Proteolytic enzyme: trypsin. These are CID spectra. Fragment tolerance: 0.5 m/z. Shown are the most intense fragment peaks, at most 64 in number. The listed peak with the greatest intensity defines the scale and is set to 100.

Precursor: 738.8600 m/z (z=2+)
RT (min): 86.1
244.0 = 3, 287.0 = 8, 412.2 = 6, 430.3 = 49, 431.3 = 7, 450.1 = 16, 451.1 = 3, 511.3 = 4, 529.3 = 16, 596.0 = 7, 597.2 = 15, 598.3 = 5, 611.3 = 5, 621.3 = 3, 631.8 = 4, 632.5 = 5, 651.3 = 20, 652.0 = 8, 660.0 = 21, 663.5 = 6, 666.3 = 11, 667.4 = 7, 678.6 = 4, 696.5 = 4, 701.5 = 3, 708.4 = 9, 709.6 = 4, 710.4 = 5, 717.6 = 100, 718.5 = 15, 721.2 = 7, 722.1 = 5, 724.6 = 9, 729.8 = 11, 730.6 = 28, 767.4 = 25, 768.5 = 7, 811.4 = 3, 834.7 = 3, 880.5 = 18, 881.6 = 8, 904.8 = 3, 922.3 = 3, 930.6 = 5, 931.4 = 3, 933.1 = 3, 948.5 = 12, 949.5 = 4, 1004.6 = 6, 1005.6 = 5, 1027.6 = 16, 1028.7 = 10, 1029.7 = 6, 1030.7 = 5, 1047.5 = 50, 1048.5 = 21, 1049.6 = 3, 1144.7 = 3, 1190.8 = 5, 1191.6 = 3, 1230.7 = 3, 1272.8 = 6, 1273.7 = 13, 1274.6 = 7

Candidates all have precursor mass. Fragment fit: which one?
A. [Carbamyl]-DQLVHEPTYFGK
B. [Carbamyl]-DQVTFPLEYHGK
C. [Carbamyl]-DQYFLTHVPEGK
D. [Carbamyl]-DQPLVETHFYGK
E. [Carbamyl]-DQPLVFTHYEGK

Candidate C.

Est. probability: 90%
Marked peaks:
  287.0 b2
  412.2 y4-H2O
  430.3 y4
  431.3 y4 iso1
  450.1 b3
  451.1 b3 iso1
  511.3 y5-H2O
  529.3 y5
  597.2 b4
  598.3 b4 iso1
  660.0 y11++
  666.3 y6
  710.4 b5
  729.8 parent-H2O++
  767.4 y7
  768.5 y7 iso1
  811.4 b6
  880.5 y8
  881.6 y8 iso1
  930.6 b7-H2O
  948.5 b7
  949.5 b7 iso1
  1027.6 y9
  1028.7 y9 iso1
  1047.5 b8
  1048.5 b8 iso1
  1144.7 b9
  1273.7 b10
  1274.6 b10 iso1